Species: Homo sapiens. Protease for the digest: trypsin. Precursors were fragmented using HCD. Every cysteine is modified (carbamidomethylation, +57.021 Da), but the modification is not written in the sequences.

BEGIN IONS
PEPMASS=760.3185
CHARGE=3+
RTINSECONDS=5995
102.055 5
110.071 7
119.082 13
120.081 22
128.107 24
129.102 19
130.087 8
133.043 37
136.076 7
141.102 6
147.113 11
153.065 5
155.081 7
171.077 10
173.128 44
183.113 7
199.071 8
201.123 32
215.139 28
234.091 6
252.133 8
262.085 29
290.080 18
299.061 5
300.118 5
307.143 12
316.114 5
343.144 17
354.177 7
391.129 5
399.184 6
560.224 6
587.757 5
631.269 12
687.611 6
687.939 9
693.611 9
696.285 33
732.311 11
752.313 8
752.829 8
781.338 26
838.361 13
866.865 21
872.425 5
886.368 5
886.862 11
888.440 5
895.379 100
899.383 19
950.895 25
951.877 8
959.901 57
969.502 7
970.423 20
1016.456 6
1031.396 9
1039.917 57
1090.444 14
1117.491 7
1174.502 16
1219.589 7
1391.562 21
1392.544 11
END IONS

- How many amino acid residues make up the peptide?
  Length: 20 residues.

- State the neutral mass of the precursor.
  2277.934 Da, obtained as 3 × (m/z − 1.00728).

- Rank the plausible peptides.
    VTCEGGNGLGCGFAFCRECK	99%

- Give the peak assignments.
  102.06 (E immonium), 120.08 (F immonium), 129.10 (y1-H2O), 130.09 (y1-NH3), 133.04 (C(cam) immonium), 147.11 (y1), 173.13 (a2), 183.11 (b2-H2O), 201.12 (b2), 234.09 (int(TC-CO)), 262.09 (int(TC)), 290.08 (int(CE)), 307.14 (y2), 343.14 (b3-H2O), 391.13 (int(TCE)), 587.76 (y9++), 693.61 (y18+++), 696.29 (y11++), 752.31 (y5), 752.83 (y12++), 781.34 (y13++), 838.36 (y14++), 866.87 (y15++), 886.37 (y16-H2O++), 886.86 (y16-NH3++), 895.38 (y16++), 899.38 (y6), 950.90 (y17-H2O++), 959.90 (y17++), 970.42 (y7), 1031.40 (y18-NH3++), 1039.92 (y18++), 1090.44 (y19++), 1117.49 (y8), 1174.50 (y9), 1391.56 (y11)